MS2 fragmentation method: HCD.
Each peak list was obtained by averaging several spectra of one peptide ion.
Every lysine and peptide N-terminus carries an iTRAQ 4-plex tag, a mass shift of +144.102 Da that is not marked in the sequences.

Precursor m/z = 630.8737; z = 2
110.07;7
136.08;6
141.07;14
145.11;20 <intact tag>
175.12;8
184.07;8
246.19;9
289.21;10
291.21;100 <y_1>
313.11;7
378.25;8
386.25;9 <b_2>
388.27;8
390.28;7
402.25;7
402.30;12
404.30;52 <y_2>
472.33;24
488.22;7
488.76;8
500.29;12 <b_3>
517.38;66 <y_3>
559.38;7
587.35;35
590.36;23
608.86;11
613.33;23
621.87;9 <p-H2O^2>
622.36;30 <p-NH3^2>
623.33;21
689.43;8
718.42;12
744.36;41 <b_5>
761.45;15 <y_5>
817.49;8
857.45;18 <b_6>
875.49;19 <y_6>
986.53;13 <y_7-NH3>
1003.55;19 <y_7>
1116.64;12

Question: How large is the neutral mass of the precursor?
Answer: Multiplying (m/z − 1.00728) by 2 gives a neutral mass of 1259.733 Da.

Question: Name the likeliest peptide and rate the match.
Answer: IQNEDLIK
Posterior probability: 99%
Not ruled out: nothing close

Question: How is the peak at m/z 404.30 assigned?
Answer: The peak at m/z 404.30 is assigned to y_2, which represents the last 2 residues (IK), charge 1+.

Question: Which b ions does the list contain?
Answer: b2, b3, b5 and b6.